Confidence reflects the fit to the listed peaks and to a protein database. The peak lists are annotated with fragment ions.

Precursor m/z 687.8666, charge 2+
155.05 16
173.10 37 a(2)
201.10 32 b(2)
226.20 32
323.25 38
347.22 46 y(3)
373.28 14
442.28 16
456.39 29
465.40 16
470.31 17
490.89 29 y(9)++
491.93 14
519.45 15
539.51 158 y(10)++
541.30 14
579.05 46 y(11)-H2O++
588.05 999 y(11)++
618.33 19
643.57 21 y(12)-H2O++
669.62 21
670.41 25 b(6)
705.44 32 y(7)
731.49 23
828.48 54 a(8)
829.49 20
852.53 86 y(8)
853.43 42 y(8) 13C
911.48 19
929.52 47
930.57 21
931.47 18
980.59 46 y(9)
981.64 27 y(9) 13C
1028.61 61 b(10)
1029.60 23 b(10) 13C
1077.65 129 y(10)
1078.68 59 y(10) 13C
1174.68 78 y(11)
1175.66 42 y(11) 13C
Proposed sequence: AEPPKFSVGDTVK (99%)
Modified residues: none; Chemical formula: C62H99N15O20; Mass error: -0.3 ppm; Intensity explained: 84%; Backbone bonds with an ion: 6 of 12; Observed mass: 1373.719 Da; Stretches of unproven order: A1-E2, S7-D10, T11-K13

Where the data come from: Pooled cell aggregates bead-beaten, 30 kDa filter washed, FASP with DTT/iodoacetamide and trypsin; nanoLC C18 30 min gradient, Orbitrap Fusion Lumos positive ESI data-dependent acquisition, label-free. Sample details: organism: enrichment culture (Acetobacterium wieringae and Comamonas sp.); material: cells; medium: H2/bicarbonate minimal medium; treatment: isoprene; time: 10 days. Proteins were subjected to digestion with trypsin. Tandem mass spectra were obtained on Orbitrap Fusion Lumos by means of HCD fragmentation. MS2 resolution: low (0.5 m/z tolerance).